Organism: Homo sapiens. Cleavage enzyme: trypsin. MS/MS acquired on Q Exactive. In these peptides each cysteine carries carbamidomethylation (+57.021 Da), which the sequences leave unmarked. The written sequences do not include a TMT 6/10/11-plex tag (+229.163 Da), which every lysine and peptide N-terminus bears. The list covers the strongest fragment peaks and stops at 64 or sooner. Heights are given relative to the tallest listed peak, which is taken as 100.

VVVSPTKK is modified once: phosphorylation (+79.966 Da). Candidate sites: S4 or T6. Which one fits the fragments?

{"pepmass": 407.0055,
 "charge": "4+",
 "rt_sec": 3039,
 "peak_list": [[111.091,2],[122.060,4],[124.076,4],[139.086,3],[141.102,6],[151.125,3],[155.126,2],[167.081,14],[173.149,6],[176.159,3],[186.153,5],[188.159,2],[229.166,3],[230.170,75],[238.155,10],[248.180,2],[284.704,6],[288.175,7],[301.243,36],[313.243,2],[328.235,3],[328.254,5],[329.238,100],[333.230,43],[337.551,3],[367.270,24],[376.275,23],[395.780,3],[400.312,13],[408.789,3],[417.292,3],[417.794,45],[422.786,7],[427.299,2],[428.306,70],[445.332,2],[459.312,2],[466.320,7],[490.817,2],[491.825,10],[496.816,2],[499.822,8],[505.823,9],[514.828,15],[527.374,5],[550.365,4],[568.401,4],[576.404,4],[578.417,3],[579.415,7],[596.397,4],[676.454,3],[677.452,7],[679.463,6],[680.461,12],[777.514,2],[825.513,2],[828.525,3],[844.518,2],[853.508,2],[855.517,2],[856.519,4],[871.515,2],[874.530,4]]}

With the modification at S4, the peptide reads VVVS(+79.97)PTKK. Putting the modification on S4 matches y3^2+ at 417.794 and y4^2+ at 466.320; putting it on T6 does not.

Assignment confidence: 0.98
Fragment assignments: 376.275: y1 | 367.270: y2^2+ | 417.794: y3^2+ | 466.320: y4^2+ | 329.238: b1 | 428.306: b2 | 527.374: b3 | 408.789: y3-18^2+ | 550.365: y6-98^2+ | 596.397: b4-98 | 301.243: a1 | 400.312: a2 | 459.312: int(TK) | 230.170: cleaved tag